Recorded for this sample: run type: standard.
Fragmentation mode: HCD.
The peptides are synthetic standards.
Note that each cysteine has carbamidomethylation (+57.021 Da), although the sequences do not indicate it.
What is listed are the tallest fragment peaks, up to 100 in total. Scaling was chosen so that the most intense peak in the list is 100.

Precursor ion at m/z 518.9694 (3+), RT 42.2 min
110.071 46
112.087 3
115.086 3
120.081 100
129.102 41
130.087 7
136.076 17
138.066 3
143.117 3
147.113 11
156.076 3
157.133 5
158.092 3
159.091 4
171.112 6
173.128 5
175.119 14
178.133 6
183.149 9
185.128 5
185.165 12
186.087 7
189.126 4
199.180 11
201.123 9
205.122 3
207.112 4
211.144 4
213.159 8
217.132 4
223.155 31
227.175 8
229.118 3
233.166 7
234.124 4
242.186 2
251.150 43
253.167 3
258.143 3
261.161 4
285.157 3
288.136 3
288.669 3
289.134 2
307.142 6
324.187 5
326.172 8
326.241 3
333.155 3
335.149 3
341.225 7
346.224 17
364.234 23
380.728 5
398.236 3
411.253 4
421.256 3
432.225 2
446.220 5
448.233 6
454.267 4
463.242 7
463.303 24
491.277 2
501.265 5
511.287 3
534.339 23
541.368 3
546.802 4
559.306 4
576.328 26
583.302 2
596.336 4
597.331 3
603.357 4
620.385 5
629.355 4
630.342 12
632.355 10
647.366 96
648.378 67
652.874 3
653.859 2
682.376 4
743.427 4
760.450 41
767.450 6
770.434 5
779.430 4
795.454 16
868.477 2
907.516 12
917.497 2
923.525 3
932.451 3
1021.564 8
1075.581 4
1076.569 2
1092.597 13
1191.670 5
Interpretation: HLIVANFLALRCK, probability 99%
Mods: only the fixed ones
Elemental formula: C71H119N21O16S
Calculated mass: 1553.8864 Da
Precursor mass error: -0.0 ppm
Share of listed intensity explained: 79%
Backbone bonds with an ion: 11 of 12
Measured neutral mass: 1553.886 Da
Residues whose order the peaks leave open: H1-L2
Peak annotations: 110.071 is imm. H | 112.087 is imm. R-NH3 | 120.081 is imm. F | 129.102 is y1-H2O | 130.087 is y1-NH3 | 143.117 is int(VA-CO) | 147.113 is y1 | 157.133 is int(LA-CO) | 158.092 is int(AN-CO) | 171.112 is int(VA) | 185.128 is int(LA) | 185.165 is int(IV-CO) | 186.087 is int(AN) | 199.180 is int(LI-CO) | 213.159 is int(IV) | 223.155 is a2 | 227.175 is int(LI) | 233.166 is int(FL-CO) | 251.150 is b2 | 261.161 is int(FL) | 285.157 is int(VAN) | 288.669 is y4++ | 289.134 is y2-H2O | 307.142 is y2 | 324.187 is y5++ | 326.241 is int(LIV) | 333.155 is int(ANF) | 346.224 is b3-H2O | 364.234 is b3 | 380.728 is y6++ | 432.225 is int(VANF) | 446.220 is y3-NH3 | 454.267 is y7++ | 463.242 is y3 | 463.303 is b4 | 511.287 is y8++ | 534.339 is b5 | 546.802 is y9++ | 559.306 is y4-NH3 | 576.328 is y4 | 596.336 is y10++ | 620.385 is a6 | 630.342 is y5-NH3 | 647.366 is y5 | 648.378 is b6 | 652.874 is y11++ | 743.427 is y6-NH3 | 760.450 is y6 | 795.454 is b7 | 907.516 is y7 | 1021.564 is y8 | 1075.581 is y9-NH3 | 1092.597 is y9 | 1191.670 is y10